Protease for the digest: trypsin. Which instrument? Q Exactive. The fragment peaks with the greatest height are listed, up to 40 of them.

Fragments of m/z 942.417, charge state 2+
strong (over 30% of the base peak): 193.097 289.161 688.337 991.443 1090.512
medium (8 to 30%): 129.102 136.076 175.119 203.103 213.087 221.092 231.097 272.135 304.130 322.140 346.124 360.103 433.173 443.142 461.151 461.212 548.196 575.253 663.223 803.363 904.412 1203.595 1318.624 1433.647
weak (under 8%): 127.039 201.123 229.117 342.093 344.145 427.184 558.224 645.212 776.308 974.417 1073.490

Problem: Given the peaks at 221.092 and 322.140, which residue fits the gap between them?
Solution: The two peaks differ by 101.048; this matches threonine (T), residue mass 101.048.

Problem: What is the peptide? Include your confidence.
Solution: GYTEDDIVSTDLNGDNR (99%)

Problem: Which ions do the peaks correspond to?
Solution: y1 +R = 175.119 | y2 +N = 289.161 | y4 +GD = 461.212 | y5 +N = 575.253 | y6 +L = 688.337 | y7 +D = 803.363 | y8 +T = 904.412 | y9 +S = 991.443 | y10 +V = 1090.512 | y11 +I = 1203.595 | y12 +D = 1318.624 | y13 +D = 1433.647 | b2 +GY = 221.092 | b3 +T = 322.140 | y2-NH3 = 272.135 | y5-NH3 = 558.224 | y9-NH3 = 974.417 | y10-NH3 = 1073.490 | b3-H2O = 304.130 | b4-H2O = 433.173 | b5-H2O = 548.196 | b6-H2O = 663.223 | b7-H2O = 776.308 | a2 = 193.097 | int. DI-CO = 201.123 | int. TE-CO = 203.103 | int. TE-H2O = 213.087 | int. DI = 229.117 | int. TE = 231.097 | int. EDD-H2O = 342.093 | int. DDI = 344.145 | int. TED = 346.124 | int. EDD = 360.103 | int. TEDD = 461.151 | imm(Y) = 136.076

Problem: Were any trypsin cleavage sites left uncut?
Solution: It has none.

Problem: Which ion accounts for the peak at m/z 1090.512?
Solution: The annotation at m/z 1090.512 is y10, which stands for the last 10 residues (VSTDLNGDNR), charge 1+.

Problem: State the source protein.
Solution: Glyceraldehyde-3-phosphate dehydrogenase (AA0117_g4733, A0A4Q4NLH0, Alternaria alternata), residues 313 to 329 (shared; other genes: 1).